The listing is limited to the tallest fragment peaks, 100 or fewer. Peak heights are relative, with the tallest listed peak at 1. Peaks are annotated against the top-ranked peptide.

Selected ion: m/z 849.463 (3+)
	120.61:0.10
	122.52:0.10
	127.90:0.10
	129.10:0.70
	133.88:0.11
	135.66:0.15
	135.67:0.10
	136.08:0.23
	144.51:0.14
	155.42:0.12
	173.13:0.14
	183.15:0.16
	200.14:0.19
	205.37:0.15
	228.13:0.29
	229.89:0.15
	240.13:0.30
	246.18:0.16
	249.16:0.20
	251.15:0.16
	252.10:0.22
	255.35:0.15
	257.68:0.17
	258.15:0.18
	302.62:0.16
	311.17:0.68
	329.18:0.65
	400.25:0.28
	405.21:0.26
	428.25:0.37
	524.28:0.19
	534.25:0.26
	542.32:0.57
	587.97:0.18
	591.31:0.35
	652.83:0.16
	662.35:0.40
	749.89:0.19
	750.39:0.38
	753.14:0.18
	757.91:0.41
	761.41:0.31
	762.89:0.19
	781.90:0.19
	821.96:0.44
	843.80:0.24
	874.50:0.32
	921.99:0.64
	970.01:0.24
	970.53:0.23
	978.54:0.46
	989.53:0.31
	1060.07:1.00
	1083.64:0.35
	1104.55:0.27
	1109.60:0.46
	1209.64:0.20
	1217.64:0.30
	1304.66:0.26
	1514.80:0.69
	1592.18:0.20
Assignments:
y19++: 1060.07
y1-H2O: 129.10
y14: 1514.80
b3-H2O: 311.17
b3: 329.18
y17++: 921.99
y20++: 1109.60
y18++: 978.54
y15++: 821.96
y14++: 757.91
y6: 662.35
b4: 428.25
b5: 591.31
y8: 874.50
y7: 761.41
y9: 989.53
y11: 1217.64
internal-EK-H2O: 240.13
internal-QV: 228.13
a4: 400.25
y10: 1104.55
y4: 405.21
y5: 534.25
y12: 1304.66
imm(Y): 136.08
internal-QV-CO: 200.14
internal-EK: 258.15
y12++: 652.83
a2: 173.13
Call: LSQVYIAEKPLSIDDIVKEGSNK
P(correct): 0.99
Molecular formula: C113H188N28O38 | Residues whose order the peaks leave open: L1-Q3, A7-E8, P10-L11, G20-K23

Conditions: Proteins were digested with trypsin. Measured on Orbitrap Fusion.